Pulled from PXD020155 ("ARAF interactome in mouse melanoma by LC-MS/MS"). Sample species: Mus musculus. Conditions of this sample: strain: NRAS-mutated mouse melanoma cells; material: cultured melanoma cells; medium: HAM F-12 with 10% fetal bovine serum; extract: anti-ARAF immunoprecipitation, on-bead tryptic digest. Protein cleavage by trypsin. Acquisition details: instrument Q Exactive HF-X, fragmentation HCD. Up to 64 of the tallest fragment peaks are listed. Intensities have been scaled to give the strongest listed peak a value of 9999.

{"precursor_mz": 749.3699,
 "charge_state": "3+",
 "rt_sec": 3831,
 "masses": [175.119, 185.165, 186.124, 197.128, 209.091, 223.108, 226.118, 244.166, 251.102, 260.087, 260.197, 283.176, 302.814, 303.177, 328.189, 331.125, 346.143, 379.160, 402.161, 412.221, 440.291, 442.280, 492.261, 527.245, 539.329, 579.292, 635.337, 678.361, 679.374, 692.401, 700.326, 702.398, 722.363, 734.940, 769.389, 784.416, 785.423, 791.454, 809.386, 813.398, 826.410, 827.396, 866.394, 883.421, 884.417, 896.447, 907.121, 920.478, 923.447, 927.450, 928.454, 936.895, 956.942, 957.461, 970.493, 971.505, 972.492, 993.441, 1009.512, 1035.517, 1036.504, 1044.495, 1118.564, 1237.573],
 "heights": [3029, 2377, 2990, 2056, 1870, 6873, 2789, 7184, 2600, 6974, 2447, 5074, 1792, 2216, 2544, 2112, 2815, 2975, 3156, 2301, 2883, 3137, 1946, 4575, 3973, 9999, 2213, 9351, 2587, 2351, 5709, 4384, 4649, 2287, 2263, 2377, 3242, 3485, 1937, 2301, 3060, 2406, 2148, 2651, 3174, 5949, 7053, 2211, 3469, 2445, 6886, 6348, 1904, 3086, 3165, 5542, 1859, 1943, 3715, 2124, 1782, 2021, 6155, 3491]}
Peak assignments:
y1 175.119
y4 492.261
y5 579.292
y6 678.361
b7 700.326
y7 791.454
b9 896.447
y8 920.478
y9 1035.517
b20(2+) 1036.504
y11 1237.573
Call: KEAGENAPVLSDDELVSMSVR
Reliability: near certain, 99%
Theoretical neutral mass: 2245.0896 Da; Precursor mass error: -0.8 ppm; Share of listed intensity explained: 22%; Bonds covered: 10 of 20; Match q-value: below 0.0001; Order not fixed by the main ion series: K1-A7, P8-V9, S11-D12, M18-V20